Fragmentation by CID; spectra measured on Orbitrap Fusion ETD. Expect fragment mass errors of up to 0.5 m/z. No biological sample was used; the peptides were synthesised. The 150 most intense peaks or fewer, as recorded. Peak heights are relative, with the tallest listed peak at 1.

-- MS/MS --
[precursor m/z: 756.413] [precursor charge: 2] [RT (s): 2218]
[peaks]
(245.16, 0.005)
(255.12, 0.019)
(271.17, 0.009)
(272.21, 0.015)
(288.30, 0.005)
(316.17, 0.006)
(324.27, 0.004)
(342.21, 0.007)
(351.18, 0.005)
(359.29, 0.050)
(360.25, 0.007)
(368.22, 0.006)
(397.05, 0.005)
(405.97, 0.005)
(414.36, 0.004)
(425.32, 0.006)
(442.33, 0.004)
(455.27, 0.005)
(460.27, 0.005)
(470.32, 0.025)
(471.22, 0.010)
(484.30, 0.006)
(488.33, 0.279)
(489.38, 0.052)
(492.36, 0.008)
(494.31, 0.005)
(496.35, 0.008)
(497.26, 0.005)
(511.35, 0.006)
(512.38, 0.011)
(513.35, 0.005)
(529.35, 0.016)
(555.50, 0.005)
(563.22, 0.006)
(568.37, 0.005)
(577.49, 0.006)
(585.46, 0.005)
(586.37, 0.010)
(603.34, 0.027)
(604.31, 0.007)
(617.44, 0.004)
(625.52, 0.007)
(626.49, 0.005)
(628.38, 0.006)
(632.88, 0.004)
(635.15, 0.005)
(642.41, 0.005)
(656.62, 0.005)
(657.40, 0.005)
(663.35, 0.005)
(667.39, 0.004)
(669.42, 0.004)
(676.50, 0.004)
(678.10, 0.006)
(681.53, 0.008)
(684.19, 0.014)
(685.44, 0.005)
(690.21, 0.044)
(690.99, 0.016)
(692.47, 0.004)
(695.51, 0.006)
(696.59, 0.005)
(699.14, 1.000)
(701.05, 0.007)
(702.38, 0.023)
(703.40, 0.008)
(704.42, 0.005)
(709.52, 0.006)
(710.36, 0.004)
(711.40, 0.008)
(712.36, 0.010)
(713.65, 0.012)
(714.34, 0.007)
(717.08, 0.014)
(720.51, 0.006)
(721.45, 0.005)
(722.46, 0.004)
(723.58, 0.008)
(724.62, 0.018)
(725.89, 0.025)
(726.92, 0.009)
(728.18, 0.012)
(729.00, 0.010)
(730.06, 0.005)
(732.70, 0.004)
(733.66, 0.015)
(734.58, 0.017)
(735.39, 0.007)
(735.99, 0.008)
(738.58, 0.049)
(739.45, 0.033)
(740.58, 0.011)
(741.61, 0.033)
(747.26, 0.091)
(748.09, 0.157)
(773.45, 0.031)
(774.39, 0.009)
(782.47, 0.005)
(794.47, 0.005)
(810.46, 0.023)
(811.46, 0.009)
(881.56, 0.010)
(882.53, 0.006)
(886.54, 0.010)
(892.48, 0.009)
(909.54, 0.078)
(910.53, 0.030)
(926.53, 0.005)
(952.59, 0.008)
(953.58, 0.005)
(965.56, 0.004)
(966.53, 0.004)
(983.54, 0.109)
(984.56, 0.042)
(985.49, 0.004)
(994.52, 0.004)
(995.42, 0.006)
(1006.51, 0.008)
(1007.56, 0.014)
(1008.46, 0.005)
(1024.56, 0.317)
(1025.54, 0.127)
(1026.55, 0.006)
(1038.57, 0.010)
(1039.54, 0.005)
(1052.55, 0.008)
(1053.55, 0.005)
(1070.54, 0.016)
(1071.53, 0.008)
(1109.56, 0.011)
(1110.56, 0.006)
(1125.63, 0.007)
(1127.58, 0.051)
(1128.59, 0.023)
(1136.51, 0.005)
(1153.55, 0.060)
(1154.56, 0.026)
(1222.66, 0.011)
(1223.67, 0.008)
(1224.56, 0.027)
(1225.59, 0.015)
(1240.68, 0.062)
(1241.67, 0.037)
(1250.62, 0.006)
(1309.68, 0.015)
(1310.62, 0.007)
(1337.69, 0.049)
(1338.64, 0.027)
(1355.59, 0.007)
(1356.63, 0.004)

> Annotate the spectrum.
[(359.29, "y3 +ALR"), (488.33, "y4 +E"), (603.34, "y5 +D"), (702.38, "y6 +V"), (773.45, "y7 +A"), (983.54, "y9 +PL"), (1127.58, "y11 +GS"), (1240.68, "y12 +L"), (699.14, "y13²⁺ +R"), (739.45, "b7"), (810.46, "b8 +A"), (909.54, "b9 +V"), (1024.56, "b10 +D"), (1153.55, "b11 +E"), (1224.56, "b12 +A"), (1337.69, "b13 +L"), (470.32, "y4-H2O"), (747.26, "prec-H2O²⁺"), (360.25, "y3 isotope"), (471.22, "y4-H2O isotope"), (489.38, "y4 isotope"), (604.31, "y5 isotope"), (703.40, "y6 isotope"), (740.58, "b7 isotope"), (774.39, "y7 isotope"), (811.46, "b8 isotope"), (910.53, "b9 isotope"), (984.56, "y9 isotope"), (1025.54, "b10 isotope"), (1128.59, "y11 isotope"), (1154.56, "b11 isotope"), (1225.59, "b12 isotope"), (1241.67, "y12 isotope"), (1338.64, "b13 isotope")]

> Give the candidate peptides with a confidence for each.
DRLGSPLAVDEALR
Chance of being right: 99%

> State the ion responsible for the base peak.
m/z 699.14 represents y13²⁺, namely the last 13 residues (RLGSPLAVDEALR), charge 2+.

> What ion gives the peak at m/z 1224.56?
m/z 1224.56 is identified as b12, representing the first 12 residues (DRLGSPLAVDEA), charge 1+.